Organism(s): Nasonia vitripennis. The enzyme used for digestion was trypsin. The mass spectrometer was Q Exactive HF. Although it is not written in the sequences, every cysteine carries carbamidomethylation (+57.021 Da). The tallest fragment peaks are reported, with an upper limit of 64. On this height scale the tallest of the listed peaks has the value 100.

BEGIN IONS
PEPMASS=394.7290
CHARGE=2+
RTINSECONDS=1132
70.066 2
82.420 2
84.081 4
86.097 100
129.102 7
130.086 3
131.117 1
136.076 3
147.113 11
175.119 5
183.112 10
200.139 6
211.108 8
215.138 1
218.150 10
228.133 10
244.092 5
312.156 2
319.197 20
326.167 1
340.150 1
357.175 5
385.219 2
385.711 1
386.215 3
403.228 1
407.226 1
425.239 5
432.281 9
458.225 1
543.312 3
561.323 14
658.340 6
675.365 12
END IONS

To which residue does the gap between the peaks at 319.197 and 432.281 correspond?
Gap: 113.084 | Match: leucine or isoleucine (L/I) | Residue mass: 113.084

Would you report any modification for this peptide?
The answer is no.

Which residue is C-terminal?
K = lysine.

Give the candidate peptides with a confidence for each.
LNEITAK, probability 0.99

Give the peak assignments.
86.097: imm(L/I); 319.197: y3; 561.323: y5; 675.365: y6; 147.113: y1; 228.133: b2; 218.150: y2; 432.281: y4; 211.108: b2-NH3; 129.102: y1-H2O; 658.340: y6-NH3; 200.139: a2; 357.175: b3; 244.092: internal NE; 84.081: imm(K-NH3); 130.086: y1-NH3; 386.215: prec-NH3++; 543.312: y5-H2O; 340.150: b3-NH3; 215.138: internal IT; 458.225: internal NEIT

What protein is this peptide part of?
Reticulon-like protein (A0A7M7T9Y5), residues 621 to 627 (shared; other genes: 9).